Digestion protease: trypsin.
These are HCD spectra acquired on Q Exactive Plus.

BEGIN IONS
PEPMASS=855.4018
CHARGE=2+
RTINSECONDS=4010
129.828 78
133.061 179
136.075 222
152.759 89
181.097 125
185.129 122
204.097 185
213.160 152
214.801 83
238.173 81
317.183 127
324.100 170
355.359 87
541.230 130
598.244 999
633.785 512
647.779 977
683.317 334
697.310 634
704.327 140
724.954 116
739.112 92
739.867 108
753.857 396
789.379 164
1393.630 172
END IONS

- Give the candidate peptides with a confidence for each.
  YC(cam)EKEFSHNVVLAN - almost certain, 99%

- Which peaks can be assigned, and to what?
  133.061 = y1, 204.097 = y2, 317.183 = y3, 324.100 = b2, 541.230 = b8^2, 598.244 = b9^2, 647.779 = b10^2, 1393.630 = b11, 697.310 = b11^2, 753.857 = b12^2, 789.379 = b13^2, 185.129 = int(LA), 213.160 = int(VL), 136.075 = imm Y

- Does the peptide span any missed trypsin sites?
  1, after K4.

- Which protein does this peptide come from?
  Aspartate carbamoyltransferase regulatory chain (pyrI, P0A7F5, Escherichia coli), residues 140 to 153.

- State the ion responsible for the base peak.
  The identity of the m/z 598.244 peak is b9^2: the first 9 residues (YCEKEFSHN), charge 2+.